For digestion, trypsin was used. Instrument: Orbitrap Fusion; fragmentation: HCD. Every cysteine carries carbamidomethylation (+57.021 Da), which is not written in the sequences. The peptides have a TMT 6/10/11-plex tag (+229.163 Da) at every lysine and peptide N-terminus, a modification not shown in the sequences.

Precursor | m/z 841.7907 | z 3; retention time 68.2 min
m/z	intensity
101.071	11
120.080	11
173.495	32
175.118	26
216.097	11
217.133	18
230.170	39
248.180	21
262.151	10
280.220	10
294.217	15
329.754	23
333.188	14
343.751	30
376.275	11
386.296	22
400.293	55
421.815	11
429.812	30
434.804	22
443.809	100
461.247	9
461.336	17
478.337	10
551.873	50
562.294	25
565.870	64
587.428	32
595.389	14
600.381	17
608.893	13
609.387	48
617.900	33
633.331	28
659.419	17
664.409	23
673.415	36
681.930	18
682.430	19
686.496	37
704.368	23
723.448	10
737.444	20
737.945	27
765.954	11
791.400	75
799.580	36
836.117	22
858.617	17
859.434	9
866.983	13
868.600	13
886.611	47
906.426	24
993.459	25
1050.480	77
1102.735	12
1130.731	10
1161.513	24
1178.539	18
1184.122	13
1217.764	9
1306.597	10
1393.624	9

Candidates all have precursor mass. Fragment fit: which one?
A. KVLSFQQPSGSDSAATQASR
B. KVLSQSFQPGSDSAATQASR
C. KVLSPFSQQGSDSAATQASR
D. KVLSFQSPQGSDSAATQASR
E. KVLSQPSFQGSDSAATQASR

C. Matched b and y ions by option: 22 for A, 22 for B, 30 for C, 24 for D and 24 for E.

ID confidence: 99%
Peak labels:
443.809 b4++
1050.480 y11
791.400 y8
565.870 b6++
400.293 b3++
609.387 b7++
886.611 b4
230.170 cleaved tag
686.496 b2
799.580 b3
673.415 b8++
587.428 b1
343.751 b2++
633.331 y6
737.945 b9++ iso1
175.118 y1
993.459 y10
562.294 y5
906.426 y9
1161.513 y12-NH3
664.409 b8-H2O++
704.368 y7
434.804 b4-H2O++
836.117 prec-NH3+++
737.444 b9++
1178.539 y12
600.381 b7-H2O++
858.617 a4
294.217 b1++
333.188 y3
866.983 b12++
868.600 b4-H2O
1102.735 a6
101.071 Q immonium
216.097 SQ internal
120.080 F immonium
765.954 b10++
262.151 y2
1306.597 y13
1130.731 b6
1217.764 b7
1393.624 y14
461.247 y4